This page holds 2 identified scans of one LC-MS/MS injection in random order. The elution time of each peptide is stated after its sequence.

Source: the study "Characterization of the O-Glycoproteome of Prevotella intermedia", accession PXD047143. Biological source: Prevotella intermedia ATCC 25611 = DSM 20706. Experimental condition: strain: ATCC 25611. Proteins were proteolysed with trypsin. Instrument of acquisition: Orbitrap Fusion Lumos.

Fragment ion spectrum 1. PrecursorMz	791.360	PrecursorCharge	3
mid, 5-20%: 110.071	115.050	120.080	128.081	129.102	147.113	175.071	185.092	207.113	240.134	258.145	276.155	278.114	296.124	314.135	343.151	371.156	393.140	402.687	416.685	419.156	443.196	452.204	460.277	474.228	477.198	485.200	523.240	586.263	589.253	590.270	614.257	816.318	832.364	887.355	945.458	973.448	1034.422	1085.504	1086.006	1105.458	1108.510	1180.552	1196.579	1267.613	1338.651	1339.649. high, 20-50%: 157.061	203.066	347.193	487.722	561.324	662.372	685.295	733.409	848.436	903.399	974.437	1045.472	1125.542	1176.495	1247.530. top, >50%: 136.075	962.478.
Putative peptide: SDPSEYHAFAAAYNDATTIAEK
Probability correct: 99%
Assignments:
136.075: Imm-Y
962.478: y9
848.436: y8
347.193: y3
733.409: y7
662.372: y6
1125.542: y10
1247.530: b12
685.295: int. PSEYHA
203.066: b2
1176.495: b11
561.324: y5
175.071: a2
614.257: int. PSEYH
1105.458: b10
129.102: y1-H2O
460.277: y4
887.355: b8
147.113: y1
276.155: y2
1196.579: y11
120.080: Imm-F
1034.422: b9
258.145: y2-H2O
185.092: int. PS
945.458: y9-NH3
278.114: int. YN
816.318: b7
1108.510: y10-NH3
110.071: Imm-H
314.135: int. PSE
1267.613: y12
1339.649: y13 M+1
477.198: int. PSEY
393.140: int. YND
296.124: int. PSE-H2O
1085.504: y20(2+)
1338.651: y13
tR = 43.2 min

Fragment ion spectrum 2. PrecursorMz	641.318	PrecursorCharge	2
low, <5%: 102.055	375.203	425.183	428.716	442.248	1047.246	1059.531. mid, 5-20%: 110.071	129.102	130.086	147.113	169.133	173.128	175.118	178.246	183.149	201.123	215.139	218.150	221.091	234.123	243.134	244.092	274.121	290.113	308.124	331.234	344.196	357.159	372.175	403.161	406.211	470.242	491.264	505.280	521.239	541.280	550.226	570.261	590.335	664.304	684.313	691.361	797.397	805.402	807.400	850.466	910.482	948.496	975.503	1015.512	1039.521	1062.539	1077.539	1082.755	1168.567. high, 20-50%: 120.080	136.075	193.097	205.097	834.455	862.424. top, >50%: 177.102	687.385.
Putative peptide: GFENFPVC[+57.0215]IAK
Probability correct: 99%
Assignments:
687.385: y6
177.102: a2
120.080: Imm-F
205.097: b2
834.455: y7
948.496: y8
491.264: y4
129.102: y1-H2O
147.113: y1
357.159: int. PVC[+57.0215]
218.150: y2
470.242: int. PVC[+57.0215]I
1077.539: y9
541.280: int. PVC[+57.0215]IA
201.123: y2-NH3
130.086: y1-NH3
344.196: y6(2+)
244.092: int. EN
331.234: y3
590.335: y5
274.121: int. C[+57.0215]I
1059.531: y9-H2O
102.055: Imm-E
tR = 43.3 min